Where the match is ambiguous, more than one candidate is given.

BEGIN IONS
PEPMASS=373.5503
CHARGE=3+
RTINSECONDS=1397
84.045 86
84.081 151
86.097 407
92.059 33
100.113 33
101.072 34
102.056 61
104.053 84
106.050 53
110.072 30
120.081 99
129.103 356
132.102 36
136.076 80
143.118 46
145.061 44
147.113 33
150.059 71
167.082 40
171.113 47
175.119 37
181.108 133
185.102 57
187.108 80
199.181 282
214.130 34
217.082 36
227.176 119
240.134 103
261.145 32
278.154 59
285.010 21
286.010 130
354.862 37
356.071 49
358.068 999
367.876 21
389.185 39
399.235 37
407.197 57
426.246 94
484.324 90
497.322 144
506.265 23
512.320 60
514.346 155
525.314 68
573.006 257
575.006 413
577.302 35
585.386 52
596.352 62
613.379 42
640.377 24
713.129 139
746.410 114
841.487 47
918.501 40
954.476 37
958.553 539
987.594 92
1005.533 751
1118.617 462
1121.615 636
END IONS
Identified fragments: y1 150.06, y2 278.15, y3 407.20, y4 506.27, y5 577.30, b6 613.38, b8 841.49, y3-H2O 389.19, b4-NH3 426.25, b5-NH3 525.31, b6-NH3 596.35, a6 585.39, prec-NH3^3 367.88, imm. E-H2O 84.05, imm. K-NH3 84.08, imm. E 102.06, imm. M 104.05
Interpretation: KRTGVAVEKM
Confidence in the match: 90%
Modifications: none; Elemental formula: C47H87N15O14S; Theoretical neutral mass: 1117.6278 Da; Share of listed intensity explained: 12%; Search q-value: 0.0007; Species: Homo sapiens; Measured neutral mass: 1117.629 Da; Residues the ladder does not order: K1-V5

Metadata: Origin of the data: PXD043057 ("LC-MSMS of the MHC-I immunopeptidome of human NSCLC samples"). Taxonomy: Homo sapiens. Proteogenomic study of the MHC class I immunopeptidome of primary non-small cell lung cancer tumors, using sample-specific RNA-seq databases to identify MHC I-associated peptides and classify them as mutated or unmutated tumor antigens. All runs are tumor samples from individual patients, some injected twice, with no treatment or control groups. Experimental condition: material: lung tumor tissue; clinical group: non-small cell lung carcinoma; extract: MHC class I immunoprecipitation (W6/32), eluted peptides. The experiment did not involve protease digestion of the sample. Instrument of acquisition: orbitrap.